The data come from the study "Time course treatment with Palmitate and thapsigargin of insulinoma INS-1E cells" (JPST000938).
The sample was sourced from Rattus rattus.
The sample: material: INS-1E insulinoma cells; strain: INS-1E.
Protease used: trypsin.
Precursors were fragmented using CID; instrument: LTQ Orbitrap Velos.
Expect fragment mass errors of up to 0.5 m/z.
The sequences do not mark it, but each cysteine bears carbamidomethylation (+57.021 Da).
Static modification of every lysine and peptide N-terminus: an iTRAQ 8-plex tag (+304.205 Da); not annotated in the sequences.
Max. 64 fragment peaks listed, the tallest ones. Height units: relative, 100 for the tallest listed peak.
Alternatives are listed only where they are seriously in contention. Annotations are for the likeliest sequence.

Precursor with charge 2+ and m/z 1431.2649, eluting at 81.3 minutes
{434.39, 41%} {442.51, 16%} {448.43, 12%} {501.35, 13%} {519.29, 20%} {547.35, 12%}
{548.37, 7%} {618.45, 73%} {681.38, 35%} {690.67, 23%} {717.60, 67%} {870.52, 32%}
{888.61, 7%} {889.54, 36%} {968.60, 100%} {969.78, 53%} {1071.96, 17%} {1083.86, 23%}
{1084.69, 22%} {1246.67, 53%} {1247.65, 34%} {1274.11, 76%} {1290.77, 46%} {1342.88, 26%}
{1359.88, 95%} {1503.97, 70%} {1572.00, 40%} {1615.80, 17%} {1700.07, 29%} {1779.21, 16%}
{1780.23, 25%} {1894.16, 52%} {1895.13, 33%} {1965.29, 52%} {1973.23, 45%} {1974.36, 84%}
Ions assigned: b1 434.39; y4 442.51; a2 519.29; b2 547.35; b3 618.45; b4 717.60; b6 889.54; y9 968.60; y9 M+1 969.78; y10 1083.86; y11 1246.67; y11 M+1 1247.65; b10 1290.77; y12-NH3 1342.88; y12 1359.88; y14 1572.00; b13 1615.80; y15 1700.07; b14 1779.21; b15 1894.16; b15 M+1 1895.13; y18 1973.23
Peptide: EIAVGDSEGQIVIYDVGEQIAVPR 99%
Modifications: only the fixed ones
Mass error: +1.0 ppm
Bonds covered: 12 of 23
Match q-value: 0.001
Residues whose order the peaks leave open: G5-D6, S7-G9, I11-V12, V16-I20, A21-R24